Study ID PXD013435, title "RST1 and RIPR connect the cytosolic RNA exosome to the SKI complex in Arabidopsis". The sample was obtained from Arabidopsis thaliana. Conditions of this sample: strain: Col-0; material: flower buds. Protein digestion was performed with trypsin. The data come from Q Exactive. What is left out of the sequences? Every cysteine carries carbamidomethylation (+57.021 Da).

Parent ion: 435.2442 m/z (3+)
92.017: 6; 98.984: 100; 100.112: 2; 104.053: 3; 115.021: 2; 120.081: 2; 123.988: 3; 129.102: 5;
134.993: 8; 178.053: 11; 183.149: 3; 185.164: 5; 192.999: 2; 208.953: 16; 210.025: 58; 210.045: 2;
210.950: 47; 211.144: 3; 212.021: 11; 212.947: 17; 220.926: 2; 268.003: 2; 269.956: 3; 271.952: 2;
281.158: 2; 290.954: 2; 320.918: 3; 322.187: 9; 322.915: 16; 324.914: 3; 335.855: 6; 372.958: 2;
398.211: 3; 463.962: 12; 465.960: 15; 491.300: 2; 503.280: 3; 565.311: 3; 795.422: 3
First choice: QGLPLMVKDFR (90%)
Mods: none
Error: -0.8 ppm
Explained intensity: 9%
Bond coverage: 4 of 10
Neutral mass: 1302.711 Da
Residues whose order the peaks leave open: Q1-L3, P4-L5, M6-V7, K8-D9, F10-R11
Labelled peaks:
92.017: 6 "?"; 98.984: 100 "?"; 100.112: 2 "?"; 104.053: 3 "Imm-M"; 115.021: 2 "?"; 120.081: 2 "Imm-F"; 123.988: 3 "?"; 129.102: 5 "?";
134.993: 8 "?"; 178.053: 11 "?"; 183.149: 3 "?"; 185.164: 5 "?"; 192.999: 2 "?"; 208.953: 16 "?"; 210.025: 58 "?"; 210.045: 2 "?";
210.950: 47 "?"; 211.144: 3 "?"; 212.021: 11 "?"; 212.947: 17 "?"; 220.926: 2 "?"; 268.003: 2 "?"; 269.956: 3 "?"; 271.952: 2 "?";
281.158: 2 "b3-H2O"; 290.954: 2 "?"; 320.918: 3 "?"; 322.187: 9 "y2"; 322.915: 16 "?"; 324.914: 3 "?"; 335.855: 6 "y8+++"; 372.958: 2 "?";
398.211: 3 "y6++"; 463.962: 12 "?"; 465.960: 15 "?"; 491.300: 2 "b5-H2O"; 503.280: 3 "y8++"; 565.311: 3 "y4"; 795.422: 3 "y6"